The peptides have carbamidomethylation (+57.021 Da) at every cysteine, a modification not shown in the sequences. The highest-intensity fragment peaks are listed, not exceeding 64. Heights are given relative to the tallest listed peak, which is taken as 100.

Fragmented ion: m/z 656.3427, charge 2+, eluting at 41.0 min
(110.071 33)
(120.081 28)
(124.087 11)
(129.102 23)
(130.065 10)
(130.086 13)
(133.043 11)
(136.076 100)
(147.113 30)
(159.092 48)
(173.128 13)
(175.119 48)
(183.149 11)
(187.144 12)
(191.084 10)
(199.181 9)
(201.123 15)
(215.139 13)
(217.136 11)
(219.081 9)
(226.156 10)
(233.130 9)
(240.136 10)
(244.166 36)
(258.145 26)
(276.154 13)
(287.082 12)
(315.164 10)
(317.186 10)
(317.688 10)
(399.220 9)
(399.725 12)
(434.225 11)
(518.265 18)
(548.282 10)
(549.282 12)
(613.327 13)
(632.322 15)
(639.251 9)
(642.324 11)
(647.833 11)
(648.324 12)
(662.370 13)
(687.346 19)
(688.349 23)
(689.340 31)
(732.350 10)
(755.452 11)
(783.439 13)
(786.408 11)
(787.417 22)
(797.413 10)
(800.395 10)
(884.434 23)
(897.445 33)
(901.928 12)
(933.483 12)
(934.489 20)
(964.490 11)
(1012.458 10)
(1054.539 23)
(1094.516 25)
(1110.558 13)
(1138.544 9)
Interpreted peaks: 147.113 y_1 +K; 276.154 y_2 +E; 434.225 y_4 +SA; 797.413 y_7 +SYL; 884.434 y_8 +S; 1054.539 y_10 +GL; 258.145 b_3 +SGI; 315.164 b_4 +G; 129.102 y_1-H2O; 130.086 y_1-NH3; 240.136 b_3-H2O; 647.833 p-NH3++; 136.076 imm(Y)
Peptide: SGIGLSSYLSAEK (99%)
Modified residues: none | Error: -0.7 ppm | Explained intensity: 27% | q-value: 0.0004 | Precursor neutral mass: 1310.671 Da

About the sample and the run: The biological material was derived from Bos taurus. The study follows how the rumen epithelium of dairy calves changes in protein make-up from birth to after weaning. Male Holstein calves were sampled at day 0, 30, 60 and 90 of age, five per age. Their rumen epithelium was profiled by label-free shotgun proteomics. The sample: strain: Holstein; material: rumen epithelium. Peptides were generated by digestion with trypsin. Acquisition: HCD on Q Exactive HF.